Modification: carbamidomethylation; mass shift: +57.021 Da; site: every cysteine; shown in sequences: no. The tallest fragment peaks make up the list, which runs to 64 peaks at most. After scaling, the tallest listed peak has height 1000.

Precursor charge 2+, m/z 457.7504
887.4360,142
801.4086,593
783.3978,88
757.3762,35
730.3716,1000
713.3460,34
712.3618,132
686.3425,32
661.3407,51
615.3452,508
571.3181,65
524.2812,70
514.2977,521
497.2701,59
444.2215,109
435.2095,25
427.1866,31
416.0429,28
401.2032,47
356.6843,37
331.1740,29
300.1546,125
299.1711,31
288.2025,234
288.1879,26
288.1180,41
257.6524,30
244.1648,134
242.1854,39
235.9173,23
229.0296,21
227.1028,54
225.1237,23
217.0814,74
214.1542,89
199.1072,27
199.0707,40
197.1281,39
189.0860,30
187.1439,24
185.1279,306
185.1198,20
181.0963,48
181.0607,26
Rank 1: LADTPELR 99%
Modifications: none
Calculated monoisotopic mass: 913.4869 Da
Mass error: -0.7 ppm
Matched intensity: 79%
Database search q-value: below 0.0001
Protein match: Single-stranded DNA-binding protein (CTHT_0025560, G0S604)
Position in protein: 36-43
Taxon: Chaetomium thermophilum
Precursor neutral mass: 913.486 Da
What each peak is:
y2: 288.2025
y4: 514.2977
y4++: 257.6524
y5: 615.3452
y6: 730.3716
y7: 801.4086
b2: 185.1279
b3: 300.1546
b4: 401.2032
y4-NH3: 497.2701
y5-H2O++: 299.1711
y6-H2O: 712.3618
y6-NH3: 713.3460
y6-H2O++: 356.6843
y7-H2O: 783.3978
int(TP-H2O): 181.0963
int(DT-CO): 189.0860
int(DT-H2O): 199.0707
int(TP): 199.1072
int(DT): 217.0814
int(PE): 227.1028
int(ADT): 288.1180

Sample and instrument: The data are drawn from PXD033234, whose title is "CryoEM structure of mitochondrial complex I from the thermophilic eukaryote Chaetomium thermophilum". The material is from Thermochaetoides thermophila. The sample: material: purified mitochondrial complex I. Proteins were digested with trypsin. How were the spectra acquired? On Orbitrap Fusion Lumos, using HCD.